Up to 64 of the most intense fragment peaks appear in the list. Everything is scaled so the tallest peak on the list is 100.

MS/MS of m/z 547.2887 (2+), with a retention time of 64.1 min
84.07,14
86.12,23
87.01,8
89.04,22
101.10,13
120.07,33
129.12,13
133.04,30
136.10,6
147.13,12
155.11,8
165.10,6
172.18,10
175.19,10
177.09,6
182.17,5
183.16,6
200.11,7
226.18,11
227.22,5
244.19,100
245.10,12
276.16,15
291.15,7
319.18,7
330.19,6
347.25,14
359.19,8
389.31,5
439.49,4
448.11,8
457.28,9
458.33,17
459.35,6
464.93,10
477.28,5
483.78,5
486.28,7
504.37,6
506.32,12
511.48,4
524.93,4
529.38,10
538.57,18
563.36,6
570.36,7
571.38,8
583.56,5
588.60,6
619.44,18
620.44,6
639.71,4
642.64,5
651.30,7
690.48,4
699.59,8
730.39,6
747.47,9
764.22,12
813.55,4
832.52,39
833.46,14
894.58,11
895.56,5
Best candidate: QAFQLFDPK (99%)
Mods: none; Chemical formula: C52H76N12O14; Monoisotopic mass: 1092.5604 Da; Explained intensity: 60%; Backbone bonds with an ion: 7 of 8; Protein's organism: Toxoplasma gondii; Order not fixed by the main ion series: Q1-A2
Peak labels: imm L/I (86.12) | a1 (101.10) | imm F (120.07) | y1-H2O (129.12) | y1 (147.13) | a2 (172.18) | b2-H2O (182.17) | b2-NH3 (183.16) | b2 (200.11) | y2-H2O (226.18) | y2 (244.19) | a3 (319.18) | b3-NH3 (330.19) | b3 (347.25) | y3 (359.19) | b4-H2O (457.28) | b4-NH3 (458.33) | b4-NH3 iso1 (459.35) | y4 (506.32) | parent-H2O++ (538.57) | b5-H2O (570.36) | b5-NH3 (571.38) | y5 (619.44) | y5 iso1 (620.44) | y6-NH3 (730.39) | y6 (747.47) | b7-H2O (832.52) | y7 (894.58) | y7 iso1 (895.56)

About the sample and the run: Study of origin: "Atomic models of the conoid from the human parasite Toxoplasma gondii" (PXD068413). The sample was taken from Toxoplasma gondii. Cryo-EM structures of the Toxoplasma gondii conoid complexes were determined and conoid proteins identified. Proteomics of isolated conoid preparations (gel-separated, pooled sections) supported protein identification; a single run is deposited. The proteins had been digested by trypsin. Instrument used: Orbitrap Eclipse. Fragments were measured at unit resolution, so match them within 0.5 m/z.